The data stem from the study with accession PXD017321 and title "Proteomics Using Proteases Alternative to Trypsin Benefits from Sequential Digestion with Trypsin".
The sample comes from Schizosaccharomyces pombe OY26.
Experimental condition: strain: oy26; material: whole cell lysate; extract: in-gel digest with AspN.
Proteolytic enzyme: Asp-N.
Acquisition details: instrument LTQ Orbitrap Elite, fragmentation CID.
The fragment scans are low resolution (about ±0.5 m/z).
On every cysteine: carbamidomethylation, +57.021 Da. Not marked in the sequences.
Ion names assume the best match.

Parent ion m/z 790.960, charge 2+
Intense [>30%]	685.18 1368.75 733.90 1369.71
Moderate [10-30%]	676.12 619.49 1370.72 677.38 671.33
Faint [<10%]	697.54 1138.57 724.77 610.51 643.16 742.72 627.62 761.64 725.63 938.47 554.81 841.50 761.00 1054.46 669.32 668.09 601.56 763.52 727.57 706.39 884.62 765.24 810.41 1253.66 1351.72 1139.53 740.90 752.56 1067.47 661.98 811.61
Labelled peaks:
* 810.41 = y7
* 938.47 = y8 +K
* 1067.47 = y9 +E
* 1138.57 = y10 +A
* 643.16 = b6
* 1368.75 = b12
* 685.18 = b12 2+
* 619.49 = b11-H2O 2+
* 1351.72 = b12-NH3
* 733.90 = y13 2+ or b13 2+
* 1139.53 = y10 M+1
* 1369.71 = b12 M+1
Sequence: DAKKAEKLRQSLPP
Chance of being right: 99%
Next best: none
PTMs: none
Formula: C69H121N21O21
Monoisotopic mass: 1579.9046 Da
Cleavages seen: 5 of 13
Precursor neutral mass: 1579.905 Da